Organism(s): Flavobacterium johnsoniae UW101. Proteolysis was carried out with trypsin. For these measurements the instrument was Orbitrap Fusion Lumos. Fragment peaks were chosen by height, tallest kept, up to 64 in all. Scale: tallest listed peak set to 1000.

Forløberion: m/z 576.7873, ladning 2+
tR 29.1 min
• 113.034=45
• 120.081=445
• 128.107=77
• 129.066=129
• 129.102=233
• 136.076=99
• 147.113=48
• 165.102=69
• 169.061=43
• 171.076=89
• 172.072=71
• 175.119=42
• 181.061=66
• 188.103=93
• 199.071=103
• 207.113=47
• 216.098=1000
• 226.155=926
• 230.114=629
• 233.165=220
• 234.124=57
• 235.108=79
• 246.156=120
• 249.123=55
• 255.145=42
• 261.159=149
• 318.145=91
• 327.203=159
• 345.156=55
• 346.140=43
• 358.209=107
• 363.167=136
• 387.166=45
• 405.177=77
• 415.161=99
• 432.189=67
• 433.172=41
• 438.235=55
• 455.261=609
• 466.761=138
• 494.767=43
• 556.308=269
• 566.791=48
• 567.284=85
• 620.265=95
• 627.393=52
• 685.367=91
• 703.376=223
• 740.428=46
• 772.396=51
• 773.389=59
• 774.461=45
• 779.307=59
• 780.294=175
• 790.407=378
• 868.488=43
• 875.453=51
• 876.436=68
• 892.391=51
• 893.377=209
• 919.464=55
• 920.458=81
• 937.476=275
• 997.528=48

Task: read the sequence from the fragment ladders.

For precursor m/z 576.7873 and charge 2+: neutral mass 1151.560 Da.

The y ladder begins at 19.018 (water plus a proton) and is read from the C-terminus:
y2 230.114: +211.096 = a gap that may be N + P (this step gives no order)
y3 358.209: +128.095 = K
y4 455.261: +97.052 = P
y5 556.308: +101.047 = T
y6 703.376: +147.068 = F
y7 790.407: +87.031 = S
y8 937.476: +147.069 = F
Remaining mass between the last y ion and MH+: 215.09 = a gap that may be N + T, or Q + S (this step gives no order)

b ladder, starting at 1.007 for a proton, read from the N-terminus:
b2 216.098: +215.091 = a gap that may be N + T, or Q + S (this step gives no order)
b3 363.167: +147.069 = F

Partial sequence: [gap 215.091]FSFTPK[gap 211.096].

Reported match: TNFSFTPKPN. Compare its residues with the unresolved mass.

215.091 = TN (calculated 215.091)
211.096 = PN (calculated 211.096)
Total: 1151.561 Da calculated, 1151.560 Da from the precursor.

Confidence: very high
Peaks accounted for: 230.114 (y2), 358.209 (y3), 455.261 (y4), 556.308 (y5), 703.376 (y6), 790.407 (y7), 937.476 (y8), 216.098 (b2), 363.167 (b3), 438.235 (y4-NH3), 685.367 (y6-H2O), 772.396 (y7-H2O), 773.389 (y7-NH3), 919.464 (y8-H2O), 920.458 (y8-NH3), 199.071 (b2-NH3), 345.156 (b3-H2O), 346.140 (b3-NH3), 432.189 (b4-H2O), 433.172 (b4-NH3), 188.103 (a2), 207.113 (int FS-CO), 226.155 (int PK), 235.108 (int FS), 249.123 (int FT), 327.203 (int TPK), 120.081 (immonium F)